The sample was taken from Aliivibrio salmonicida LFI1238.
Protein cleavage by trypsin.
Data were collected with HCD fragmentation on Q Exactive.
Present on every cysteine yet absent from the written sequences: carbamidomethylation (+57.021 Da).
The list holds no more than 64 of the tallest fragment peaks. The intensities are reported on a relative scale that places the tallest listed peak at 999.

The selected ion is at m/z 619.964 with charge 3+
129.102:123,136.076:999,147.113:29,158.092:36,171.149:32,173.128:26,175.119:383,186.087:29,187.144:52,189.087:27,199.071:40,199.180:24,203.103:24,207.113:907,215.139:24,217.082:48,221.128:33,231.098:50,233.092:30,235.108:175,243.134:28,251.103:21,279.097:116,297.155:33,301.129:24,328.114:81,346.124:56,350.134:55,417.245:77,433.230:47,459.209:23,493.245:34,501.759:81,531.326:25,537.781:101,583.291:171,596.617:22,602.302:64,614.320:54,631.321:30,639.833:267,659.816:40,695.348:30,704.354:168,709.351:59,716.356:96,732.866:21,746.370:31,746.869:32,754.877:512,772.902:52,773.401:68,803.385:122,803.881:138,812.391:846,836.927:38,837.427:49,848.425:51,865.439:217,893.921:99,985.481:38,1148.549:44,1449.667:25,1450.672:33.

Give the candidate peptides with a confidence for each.
AYDTEIYHRYEIER - 99%

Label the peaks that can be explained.
136.076 -> Imm-Y, 158.092 -> y1-NH3, 175.119 -> y1, 189.087 -> internal DT-CO, 199.071 -> internal DT-H2O, 203.103 -> internal TE-CO, 207.113 -> a2, 215.139 -> internal EI-CO, 217.082 -> internal DT, 231.098 -> internal TE, 235.108 -> b2, 243.134 -> internal EI, 251.103 -> internal YD-CO, 279.097 -> internal YD, 301.129 -> internal YH, 328.114 -> internal DTE-H2O, 346.124 -> internal DTE, 350.134 -> b3, 417.245 -> y3, 433.230 -> y6²⁺, 459.209 -> internal DTEI, 493.245 -> y7-NH3²⁺, 501.759 -> y7²⁺, 583.291 -> y8²⁺, 631.321 -> y9-NH3²⁺, 639.833 -> y9²⁺, 695.348 -> y10-H2O²⁺, 704.354 -> y10²⁺, 709.351 -> y5, 746.370 -> y11-NH3²⁺, 746.869 -> y11-NH3²⁺ 13C, 754.877 -> y11²⁺, 803.385 -> y12-H2O²⁺, 803.881 -> y12-NH3²⁺, 812.391 -> y12²⁺, 848.425 -> y6-NH3, 893.921 -> y13²⁺, 985.481 -> y7-NH3, 1148.549 -> y8-NH3

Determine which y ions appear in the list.
y1, y3, y5, y6, y7, y8, y9, y10, y11, y12 and y13.

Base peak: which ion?
The peak at m/z 136.076 is the ion Imm-Y, which here means the immonium ion of tyrosine.

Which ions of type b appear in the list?
b2 and b3.

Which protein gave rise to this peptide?
3-isopropylmalate dehydrogenase (leuB, B6ELJ9), residues 162 to 175.